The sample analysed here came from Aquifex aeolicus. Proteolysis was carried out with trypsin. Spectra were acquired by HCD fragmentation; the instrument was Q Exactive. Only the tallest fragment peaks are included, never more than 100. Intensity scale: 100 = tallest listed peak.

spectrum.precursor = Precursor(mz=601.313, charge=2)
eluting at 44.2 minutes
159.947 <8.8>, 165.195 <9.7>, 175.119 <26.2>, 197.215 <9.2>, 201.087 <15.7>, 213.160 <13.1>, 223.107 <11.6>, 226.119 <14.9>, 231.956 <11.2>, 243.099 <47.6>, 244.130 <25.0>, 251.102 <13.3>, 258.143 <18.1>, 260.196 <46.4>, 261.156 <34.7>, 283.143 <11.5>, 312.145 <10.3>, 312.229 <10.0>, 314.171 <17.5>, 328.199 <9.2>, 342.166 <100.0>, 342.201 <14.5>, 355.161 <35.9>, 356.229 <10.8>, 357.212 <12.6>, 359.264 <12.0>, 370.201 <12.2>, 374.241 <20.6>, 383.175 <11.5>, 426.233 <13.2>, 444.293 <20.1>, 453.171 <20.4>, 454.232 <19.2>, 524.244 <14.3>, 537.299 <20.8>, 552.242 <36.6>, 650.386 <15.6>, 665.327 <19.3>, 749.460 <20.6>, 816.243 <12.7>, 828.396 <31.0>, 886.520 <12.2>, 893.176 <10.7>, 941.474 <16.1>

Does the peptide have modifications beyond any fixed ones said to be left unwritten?
No modifications to list.

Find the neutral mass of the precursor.
1200.611 Da [(m/z − 1.00728) × 2].

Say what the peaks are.
552.242 is b5 | 261.156 is y2 | 828.396 is b7 | 244.130 is y2-NH3 | 537.299 is y4 | 374.241 is y3 | 749.460 is y6 | 453.171 is b4 | 665.327 is b6 | 941.474 is b8 | 650.386 is y5 | 524.244 is a5 | 357.212 is y3-NH3 | 886.520 is y7 | 356.229 is y3-H2O

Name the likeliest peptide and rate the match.
GEEHVIYINK [99%]